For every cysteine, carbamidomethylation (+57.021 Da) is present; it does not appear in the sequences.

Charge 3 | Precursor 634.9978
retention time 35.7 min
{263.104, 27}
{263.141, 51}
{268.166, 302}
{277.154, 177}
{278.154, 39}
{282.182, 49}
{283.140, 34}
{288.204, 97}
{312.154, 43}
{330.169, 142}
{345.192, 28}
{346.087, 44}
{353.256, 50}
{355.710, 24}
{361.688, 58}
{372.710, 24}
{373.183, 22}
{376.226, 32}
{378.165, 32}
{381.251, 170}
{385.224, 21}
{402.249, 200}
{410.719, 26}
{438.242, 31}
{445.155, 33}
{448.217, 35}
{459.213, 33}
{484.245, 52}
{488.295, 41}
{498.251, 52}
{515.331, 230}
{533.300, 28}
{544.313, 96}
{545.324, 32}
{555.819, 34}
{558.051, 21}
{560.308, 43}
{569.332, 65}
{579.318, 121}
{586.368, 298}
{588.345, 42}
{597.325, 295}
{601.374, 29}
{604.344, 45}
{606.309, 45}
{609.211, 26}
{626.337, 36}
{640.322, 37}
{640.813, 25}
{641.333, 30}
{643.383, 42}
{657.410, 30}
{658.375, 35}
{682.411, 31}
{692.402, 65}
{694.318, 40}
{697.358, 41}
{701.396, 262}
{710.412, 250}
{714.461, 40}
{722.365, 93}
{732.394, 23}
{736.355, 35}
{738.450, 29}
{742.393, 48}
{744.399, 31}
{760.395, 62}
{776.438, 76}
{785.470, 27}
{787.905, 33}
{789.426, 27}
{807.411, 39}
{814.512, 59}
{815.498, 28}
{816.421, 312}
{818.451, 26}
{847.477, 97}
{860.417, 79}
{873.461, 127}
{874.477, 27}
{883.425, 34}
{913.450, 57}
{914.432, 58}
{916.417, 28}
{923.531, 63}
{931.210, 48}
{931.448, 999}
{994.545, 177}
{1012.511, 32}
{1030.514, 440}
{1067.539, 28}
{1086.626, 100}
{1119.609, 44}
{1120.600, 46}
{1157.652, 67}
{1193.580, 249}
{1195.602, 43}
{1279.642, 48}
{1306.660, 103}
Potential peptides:
- SELPAVLYVDDDALNLR - 99%
Mods: none; Elemental formula: C84H135N21O29; Calculated mass: 1901.9735 Da; Share of listed intensity explained: 67%; Bond coverage: 12 of 16; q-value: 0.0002; Taxon: Myxococcus xanthus; Peptide ends: one end was not made by the enzyme; Order taken from the database: S1-L3, P4-A5, L16-R17
Peak labels: y(8) = 931.448; y(9) = 1030.514; y(7) = 816.421; int. PAV = 268.166; y(5) = 586.368; b(6) = 597.325; y(6) = 701.396; b(7) = 710.412; y(10) = 1193.580; y(4) = 515.331; y(3) = 402.249; int. LY = 277.154; int. LPAV = 381.251; b(3) = 330.169; b(8) = 873.461; b(6)-18 = 579.318; y(11) = 1306.660; y(2) = 288.204; int. PAVLY = 544.313; a(6) = 569.332; b(7)-18 = 692.402; y(8)-17 = 914.432; y(8)-18 = 913.450; b(5) = 498.251; int. YV = 263.141; int. LPA = 282.182; int. DDD = 346.087; b(3)-18 = 312.154; int. PAVLYV = 643.383; int. VDDD = 445.155; int. YVD = 378.165; y(9)-18 = 1012.511; int. VLY = 376.226; a(7) = 682.411; y(3)-17 = 385.224

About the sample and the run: Species of origin: Myxococcus xanthus DK 1622. The sample: strain: DK1622 background; material: cells. The digestion used trypsin. Instrument: Orbitrap Exploris 480, HCD.